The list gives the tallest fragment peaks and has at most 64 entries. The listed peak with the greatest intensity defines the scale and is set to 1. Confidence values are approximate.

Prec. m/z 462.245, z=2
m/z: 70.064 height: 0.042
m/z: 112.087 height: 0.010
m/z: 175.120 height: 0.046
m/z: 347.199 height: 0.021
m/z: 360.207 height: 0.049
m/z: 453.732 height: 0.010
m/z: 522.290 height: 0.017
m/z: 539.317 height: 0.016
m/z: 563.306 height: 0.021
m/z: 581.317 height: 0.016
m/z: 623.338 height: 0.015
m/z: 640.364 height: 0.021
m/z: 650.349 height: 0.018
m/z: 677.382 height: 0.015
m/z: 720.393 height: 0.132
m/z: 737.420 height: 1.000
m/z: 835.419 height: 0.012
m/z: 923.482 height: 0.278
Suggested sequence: ADPTAHRR
Confidence in the match: 0.99
Mods: none
Formula: C37H62N16O12
Calculated mass: 922.4733 Da
Intensity explained: 96%
Cleavages seen: 4 of 7
Source protein: KN motif and ankyrin repeat domain-containing protein 2 (KANK2, Q63ZY3)
Residues: 490-497
Species: Homo sapiens
Precursor neutral mass: 922.475 Da
Peaks accounted for: 70.06: P immonium | 112.09: R-NH3 immonium | 175.12: y1 | 360.21: y6-H2O++ | 453.73: p-NH3++ | 522.29: y4-NH3 | 539.32: y4 | 563.31: int(PTAHR) | 623.34: y5-NH3 | 640.36: y5 | 720.39: y6-NH3 | 737.42: y6 | 835.42: y7-NH3 | 923.48: p

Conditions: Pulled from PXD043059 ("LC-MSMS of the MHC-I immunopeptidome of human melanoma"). Sample: Homo sapiens. Sample details: extract: MHC class I immunoprecipitated peptides. The samples were not digested with a protease. Tandem mass spectra were obtained on orbitrap.